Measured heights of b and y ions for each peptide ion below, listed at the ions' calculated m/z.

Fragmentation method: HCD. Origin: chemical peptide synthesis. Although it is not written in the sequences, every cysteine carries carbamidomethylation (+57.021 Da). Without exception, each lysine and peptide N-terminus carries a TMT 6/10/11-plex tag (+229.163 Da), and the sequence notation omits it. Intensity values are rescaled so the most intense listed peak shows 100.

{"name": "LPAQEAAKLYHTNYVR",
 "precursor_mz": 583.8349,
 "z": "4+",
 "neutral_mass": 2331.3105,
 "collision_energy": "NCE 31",
 "peaks": {"175.119": [49, "y1"],"343.254": [68, "b1"],"395.204": [41, "y6++"],"437.251": [13, "y3"],"476.735": [8, "y7++"],"498.619": [8, "y10+++"],"511.344": [78, "b3"],"522.298": [20, "y11+++"],"560.999": [27, "b11+++"],"565.312": [19, "y12+++"],"594.682": [18, "b12+++"],"634.392": [67, "b8++"],"639.403": [48, "b4"],"652.341": [88, "y5"],"664.028": [33, "y15+++"],"687.051": [9, "b14+++"],"690.934": [78, "b9++"],"711.906": [37, "y9++"],"720.074": [21, "b15+++"],"747.425": [57, "y10++"],"768.445": [31, "b5"],"772.466": [67, "b10++"],"782.943": [60, "y11++"],"789.400": [100, "y6"],"839.482": [12, "b6"],"847.465": [60, "y12++"],"952.464": [28, "y7"],"1065.548": [11, "y8"]}}

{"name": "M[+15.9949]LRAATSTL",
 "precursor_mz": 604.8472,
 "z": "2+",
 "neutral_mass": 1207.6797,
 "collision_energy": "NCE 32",
 "peaks": {"132.102": [29, "y1"],"233.150": [75, "y2"],"320.182": [11, "y3"],"359.218": [11, "b4++"],"377.206": [18, "b1"],"394.736": [18, "b5++"],"416.748": [7, "y8++"],"421.229": [7, "y4"],"445.260": [14, "b6++"],"488.776": [39, "b7++"],"539.300": [100, "b8++"],"719.405": [18, "y7"],"832.489": [32, "y8"],"889.513": [7, "b6"],"976.545": [11, "b7"]}}

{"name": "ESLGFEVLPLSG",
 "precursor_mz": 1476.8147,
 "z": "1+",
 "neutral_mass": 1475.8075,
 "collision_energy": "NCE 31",
 "peaks": {"359.213": [9, "b1"],"373.208": [6, "y4"],"446.245": [10, "b2"],"486.292": [2, "y5"],"559.329": [13, "b3"],"616.350": [15, "b4"],"763.419": [20, "b5"],"892.461": [87, "b6"],"991.530": [100, "b7"],"1104.614": [79, "b8"],"1201.667": [3, "b9"],"1314.751": [5, "b10"],"1401.783": [3, "b11"]}}

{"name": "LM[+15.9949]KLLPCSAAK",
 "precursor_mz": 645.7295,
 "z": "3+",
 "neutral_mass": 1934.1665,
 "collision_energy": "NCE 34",
 "peaks": {"343.254": [7, "b1"],"376.276": [18, "y1"],"383.210": [3, "y5++"],"424.277": [7, "b3++"],"431.736": [29, "y6++"],"447.313": [13, "y2"],"480.819": [35, "b4++"],"488.278": [2, "y7++"],"518.350": [12, "y3"],"537.362": [100, "b5++"],"585.888": [2, "b6++"],"605.382": [22, "y4"],"665.903": [6, "b7++"],"709.419": [3, "b8++"],"723.449": [3, "y9++"],"744.938": [4, "b9++"],"765.413": [10, "y5"],"780.456": [3, "b10++"],"796.967": [4, "y10++"],"862.465": [92, "y6"],"960.632": [2, "b4"],"975.549": [5, "y7"],"1073.716": [5, "b5"],"1088.634": [2, "y8"]}}

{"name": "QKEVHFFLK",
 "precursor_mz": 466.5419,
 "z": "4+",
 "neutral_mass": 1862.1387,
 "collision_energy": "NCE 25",
 "peaks": {"120.081": [27, "imm F"],"245.184": [1, "y2++"],"318.718": [2, "y3++"],"360.890": [45, "b5+++"],"376.276": [29, "y1"],"392.252": [4, "y4++"],"409.913": [43, "b6+++"],"422.768": [28, "b3++"],"458.936": [23, "b7+++"],"460.781": [3, "y5++"],"472.302": [37, "b4++"],"489.360": [57, "y2"],"496.631": [4, "b8+++"],"510.316": [9, "y6++"],"540.832": [100, "b5++"],"614.366": [12, "b6++"],"636.428": [43, "y3"],"687.900": [3, "b7++"],"783.497": [12, "y4"],"943.598": [1, "b4"]}}

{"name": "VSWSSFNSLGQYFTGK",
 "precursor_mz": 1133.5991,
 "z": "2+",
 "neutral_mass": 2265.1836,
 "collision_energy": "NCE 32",
 "peaks": {"329.239": [100, "b1"],"376.276": [50, "y1"],"416.271": [61, "b2"],"433.297": [69, "y2"],"534.345": [71, "y3"],"602.350": [52, "b3"],"681.413": [64, "y4"],"689.382": [47, "b4"],"776.414": [30, "b5"],"844.477": [48, "y5"],"923.482": [28, "b6"],"972.535": [16, "y6"],"1029.557": [61, "y7"],"1037.525": [28, "b7"],"1142.641": [17, "y8"],"1229.673": [25, "y9"],"1237.641": [21, "b9"],"1294.663": [11, "b10"],"1343.716": [17, "y10"],"1577.816": [7, "y12"],"1664.848": [8, "y13"]}}